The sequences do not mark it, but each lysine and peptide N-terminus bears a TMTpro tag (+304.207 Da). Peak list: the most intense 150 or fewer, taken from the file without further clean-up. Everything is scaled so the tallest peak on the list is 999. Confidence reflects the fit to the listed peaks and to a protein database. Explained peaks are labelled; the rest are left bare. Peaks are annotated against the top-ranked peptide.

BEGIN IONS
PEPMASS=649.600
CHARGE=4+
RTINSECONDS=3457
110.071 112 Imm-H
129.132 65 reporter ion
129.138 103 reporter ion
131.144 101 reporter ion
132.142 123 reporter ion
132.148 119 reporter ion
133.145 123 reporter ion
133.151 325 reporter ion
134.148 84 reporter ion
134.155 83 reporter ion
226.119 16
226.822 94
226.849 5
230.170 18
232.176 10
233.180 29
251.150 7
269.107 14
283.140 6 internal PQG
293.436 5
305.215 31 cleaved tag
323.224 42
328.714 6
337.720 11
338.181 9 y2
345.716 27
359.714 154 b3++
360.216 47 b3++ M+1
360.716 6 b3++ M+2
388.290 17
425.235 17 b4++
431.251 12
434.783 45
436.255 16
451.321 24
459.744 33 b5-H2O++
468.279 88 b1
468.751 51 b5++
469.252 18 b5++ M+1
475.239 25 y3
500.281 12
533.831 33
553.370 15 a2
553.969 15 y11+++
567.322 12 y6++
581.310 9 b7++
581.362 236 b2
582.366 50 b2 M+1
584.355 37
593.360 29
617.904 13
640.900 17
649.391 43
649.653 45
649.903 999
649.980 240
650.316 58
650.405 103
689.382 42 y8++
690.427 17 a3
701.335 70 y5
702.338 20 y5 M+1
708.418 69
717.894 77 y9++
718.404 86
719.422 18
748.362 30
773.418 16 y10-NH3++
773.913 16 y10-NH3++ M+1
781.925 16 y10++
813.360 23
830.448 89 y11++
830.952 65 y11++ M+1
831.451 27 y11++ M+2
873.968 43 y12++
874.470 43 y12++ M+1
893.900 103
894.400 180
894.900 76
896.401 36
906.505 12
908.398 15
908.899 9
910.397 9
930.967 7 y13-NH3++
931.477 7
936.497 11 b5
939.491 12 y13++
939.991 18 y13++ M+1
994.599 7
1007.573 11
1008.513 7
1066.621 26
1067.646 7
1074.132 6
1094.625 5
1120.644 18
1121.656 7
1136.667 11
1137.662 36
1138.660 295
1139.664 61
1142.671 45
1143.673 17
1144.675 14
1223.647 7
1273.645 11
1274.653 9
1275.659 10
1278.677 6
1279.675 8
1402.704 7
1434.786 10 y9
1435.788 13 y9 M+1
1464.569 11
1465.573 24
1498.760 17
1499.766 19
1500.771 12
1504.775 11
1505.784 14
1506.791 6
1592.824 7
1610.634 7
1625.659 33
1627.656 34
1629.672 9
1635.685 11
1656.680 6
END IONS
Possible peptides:
1. YLHMSPQGPFKPEHYR, probability 0.99
Modifications: only the fixed ones | Calculated monoisotopic mass: 2594.3713 Da | Intensity explained: 43% | From protein: Adenosylhomocysteinase (ahcY, Q6MNC0) | Organism: Bdellovibrio bacteriovorus | Observed mass: 2594.371 Da

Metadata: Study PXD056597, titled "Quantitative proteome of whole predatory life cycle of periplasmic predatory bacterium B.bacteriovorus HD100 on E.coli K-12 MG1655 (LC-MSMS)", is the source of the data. The sample was taken from Bdellovibrio bacteriovorus HD100. Proteolysis was carried out with trypsin. MS used: Orbitrap Fusion Lumos.